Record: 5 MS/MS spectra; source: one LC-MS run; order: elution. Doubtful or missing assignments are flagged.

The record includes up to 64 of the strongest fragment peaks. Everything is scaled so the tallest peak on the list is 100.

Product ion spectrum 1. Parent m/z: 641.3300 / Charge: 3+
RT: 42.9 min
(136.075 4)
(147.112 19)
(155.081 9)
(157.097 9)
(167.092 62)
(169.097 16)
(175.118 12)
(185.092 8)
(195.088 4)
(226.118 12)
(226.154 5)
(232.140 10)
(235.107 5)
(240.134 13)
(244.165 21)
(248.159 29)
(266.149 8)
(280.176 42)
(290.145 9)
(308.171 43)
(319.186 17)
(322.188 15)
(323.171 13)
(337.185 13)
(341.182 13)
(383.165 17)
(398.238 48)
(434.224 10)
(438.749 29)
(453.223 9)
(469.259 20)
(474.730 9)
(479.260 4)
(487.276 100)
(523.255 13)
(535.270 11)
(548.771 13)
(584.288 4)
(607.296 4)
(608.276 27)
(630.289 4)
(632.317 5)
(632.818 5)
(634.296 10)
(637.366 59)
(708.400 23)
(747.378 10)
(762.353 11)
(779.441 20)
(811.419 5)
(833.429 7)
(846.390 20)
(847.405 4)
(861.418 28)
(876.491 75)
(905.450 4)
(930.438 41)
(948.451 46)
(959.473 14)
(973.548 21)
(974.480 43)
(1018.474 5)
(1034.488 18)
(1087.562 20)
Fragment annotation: 487.276 -> y11++, 876.491 -> y10, 637.366 -> y7, 398.238 -> y4, 948.451 -> b10, 930.438 -> b10-H2O, 438.749 -> y10++, 861.418 -> b9, 608.276 -> b6, 708.400 -> y8, 244.165 -> y2, 973.548 -> y11, 779.441 -> y9, 147.112 -> y1, 383.165 -> b4, 319.186 -> y7++, 169.097 -> int(PA), 337.185 -> int(PPAA), 323.171 -> int(PQP), 240.134 -> int(PAA), 341.182 -> int(PGVS), 523.255 -> b11++, 226.118 -> int(PQ), 762.353 -> b8, 474.730 -> b10++, 155.081 -> int(PG), 157.097 -> int(GV), 266.149 -> int(PPA), 185.092 -> int(SP), 833.429 -> a9, 226.154 -> y2-H2O, 607.296 -> b13++, 479.260 -> int(PQPGV)
Sequences that fit:
* GSTHPQPGVSPPAAPAAPGPK picked at isotope +1	90%
Monoisotopic mass: 1919.9854 Da
Cleavages seen: 12 of 20
Organism: Homo sapiens
Neutral mass: 1920.968 Da (M+1 peak)

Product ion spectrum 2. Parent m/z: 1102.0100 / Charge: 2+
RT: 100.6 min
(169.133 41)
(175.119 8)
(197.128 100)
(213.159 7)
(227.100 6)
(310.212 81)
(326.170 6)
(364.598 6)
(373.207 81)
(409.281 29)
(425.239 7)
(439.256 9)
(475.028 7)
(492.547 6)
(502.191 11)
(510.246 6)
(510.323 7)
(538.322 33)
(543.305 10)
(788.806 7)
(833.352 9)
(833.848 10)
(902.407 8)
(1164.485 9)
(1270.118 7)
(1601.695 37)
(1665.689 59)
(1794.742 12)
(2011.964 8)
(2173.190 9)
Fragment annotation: 197.128 -> b2, 310.212 -> b3, 373.207 -> y3, 1665.689 -> y14, 169.133 -> a2, 1601.695 -> y14-CH4SO, 538.322 -> b5, 409.281 -> b4, 1794.742 -> y15, 833.848 -> y14++ iso1, 543.305 -> y5, 833.352 -> y14++, 439.256 -> int(IVEP), 1164.485 -> y10, 902.407 -> y8, 510.323 -> a5, 213.159 -> int(VI), 227.100 -> int(EP), 326.170 -> int(VEP)
Sequences that fit:
* PVIVEPM(ox)EQFDDEDGLPEK	90%
Monoisotopic mass: 2202.0038 Da
Cleavages seen: 8 of 18
Organism: Homo sapiens
Neutral mass: 2202.005 Da

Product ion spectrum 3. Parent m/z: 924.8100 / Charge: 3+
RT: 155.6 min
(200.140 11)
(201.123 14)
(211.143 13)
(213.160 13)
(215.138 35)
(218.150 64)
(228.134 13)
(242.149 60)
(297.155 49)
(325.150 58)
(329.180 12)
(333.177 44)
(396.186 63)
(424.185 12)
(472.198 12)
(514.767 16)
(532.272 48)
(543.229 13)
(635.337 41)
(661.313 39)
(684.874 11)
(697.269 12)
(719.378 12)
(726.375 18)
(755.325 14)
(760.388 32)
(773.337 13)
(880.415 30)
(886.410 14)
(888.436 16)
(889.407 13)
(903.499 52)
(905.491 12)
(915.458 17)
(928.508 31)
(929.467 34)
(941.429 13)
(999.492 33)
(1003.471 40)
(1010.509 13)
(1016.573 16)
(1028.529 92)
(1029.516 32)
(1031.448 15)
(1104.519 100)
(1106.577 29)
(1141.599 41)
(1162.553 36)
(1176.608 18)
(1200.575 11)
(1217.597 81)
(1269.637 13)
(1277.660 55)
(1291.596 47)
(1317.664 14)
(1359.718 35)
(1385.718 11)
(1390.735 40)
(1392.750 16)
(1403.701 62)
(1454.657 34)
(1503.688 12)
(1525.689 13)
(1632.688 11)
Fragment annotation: 1104.519 -> y10, 1028.529 -> b9, 1217.597 -> y11, 1403.701 -> y13, 242.149 -> int(LQ), 532.272 -> y5, 333.177 -> y3, 1141.599 -> b10, 635.337 -> b11++, 1003.471 -> y9, 661.313 -> y6, 215.138 -> a2, 929.467 -> b8, 760.388 -> y7, 514.767 -> b9++, 888.436 -> y8, 201.123 -> int(SL), 213.160 -> int(LV), 1010.509 -> b9-H2O, 228.134 -> int(QV), 472.198 -> b4, 329.180 -> a3, 719.378 -> b13-H2O++, 1200.575 -> y11-NH3, 200.140 -> int(QV-CO), 684.874 -> b12++
Sequences that fit:
* LENDKESLVLQVSVLTDQVEAQGEK picked at isotope +1	90%
Monoisotopic mass: 2770.4236 Da
Cleavages seen: 14 of 24
Organism: Homo sapiens
Neutral mass: 2771.408 Da (M+1 peak)

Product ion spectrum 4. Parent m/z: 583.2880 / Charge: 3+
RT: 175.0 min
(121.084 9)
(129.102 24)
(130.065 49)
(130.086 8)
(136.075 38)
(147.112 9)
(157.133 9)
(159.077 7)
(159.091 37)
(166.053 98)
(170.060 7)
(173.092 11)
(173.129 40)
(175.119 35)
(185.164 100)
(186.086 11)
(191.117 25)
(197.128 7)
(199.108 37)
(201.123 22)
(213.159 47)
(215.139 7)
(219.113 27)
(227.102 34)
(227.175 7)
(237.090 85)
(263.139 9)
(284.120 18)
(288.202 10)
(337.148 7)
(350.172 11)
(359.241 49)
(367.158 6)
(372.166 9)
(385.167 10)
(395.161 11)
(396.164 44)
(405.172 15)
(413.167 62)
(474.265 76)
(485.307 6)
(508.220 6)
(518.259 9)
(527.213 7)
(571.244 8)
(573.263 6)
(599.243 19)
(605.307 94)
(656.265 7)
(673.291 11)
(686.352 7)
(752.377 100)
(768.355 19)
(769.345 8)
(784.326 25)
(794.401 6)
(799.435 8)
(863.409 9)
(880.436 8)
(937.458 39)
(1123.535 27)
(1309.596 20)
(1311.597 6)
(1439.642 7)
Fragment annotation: 752.377 -> y6, 185.164 -> a2, 605.307 -> y5, 474.265 -> y4, 413.167 -> int(PEGE), 359.241 -> y3, 213.159 -> b2, 937.458 -> y8, 199.108 -> int(PE-CO), 159.091 -> immonium W, 175.119 -> y1, 227.102 -> int(PE), 1123.535 -> y9, 1309.596 -> y11, 768.355 -> y13++, 599.243 -> int(PEGEW), 186.086 -> int(GQ), 288.202 -> y2, 372.166 -> int(WGQ), 863.409 -> y7-NH3, 880.436 -> y7, 197.128 -> int(VP), 656.265 -> int(PEGEWG)
Sequences that fit:
* IVPEGEWGQFMDALR	99%
Monoisotopic mass: 1746.8399 Da
Cleavages seen: 11 of 14
Organism: Homo sapiens
Neutral mass: 1746.842 Da

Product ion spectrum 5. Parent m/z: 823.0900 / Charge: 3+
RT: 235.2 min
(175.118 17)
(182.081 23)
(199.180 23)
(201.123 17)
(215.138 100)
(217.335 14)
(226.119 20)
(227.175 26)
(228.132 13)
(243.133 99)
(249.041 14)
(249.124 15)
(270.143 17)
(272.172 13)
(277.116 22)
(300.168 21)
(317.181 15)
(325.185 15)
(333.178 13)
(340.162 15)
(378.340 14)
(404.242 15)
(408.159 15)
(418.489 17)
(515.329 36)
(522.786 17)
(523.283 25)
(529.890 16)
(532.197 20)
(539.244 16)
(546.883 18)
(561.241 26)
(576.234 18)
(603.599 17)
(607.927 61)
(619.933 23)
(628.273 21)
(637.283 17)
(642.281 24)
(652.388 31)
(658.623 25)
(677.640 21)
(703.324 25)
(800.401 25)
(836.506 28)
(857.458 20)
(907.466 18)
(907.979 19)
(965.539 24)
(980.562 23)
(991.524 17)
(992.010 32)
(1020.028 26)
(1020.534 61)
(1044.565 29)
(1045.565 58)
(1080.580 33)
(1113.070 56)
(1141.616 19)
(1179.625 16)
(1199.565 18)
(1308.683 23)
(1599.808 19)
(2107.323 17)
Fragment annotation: 215.138 -> a2, 243.133 -> b2, 1020.534 -> y18++ iso1, 1113.070 -> y20++, 515.329 -> y4, 1080.580 -> y9, 652.388 -> y5, 836.506 -> y7, 1020.028 -> y18++, 800.401 -> y13++, 965.539 -> y8, 1308.683 -> y11, 226.119 -> int(GPA), 1599.808 -> y13, 907.466 -> y15++, 175.118 -> y1, 270.143 -> int(PAT), 991.524 -> y17++, 637.283 -> b7-NH3
Sequences that fit:
* LEGQ(deam)GPATLYQEVDEAIHQLVR	70%
* LEGQGPATLYQEVDEAIHQLVR picked at isotope +1	30%
Organism: Homo sapiens
Neutral mass: 2466.248 Da

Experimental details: The sample under study is from Homo sapiens. Recorded for this sample: material: cultured cells; medium: RPMI 1640 with 10% fetal calf serum. The sample was digested using trypsin. Fragmentation method: HCD.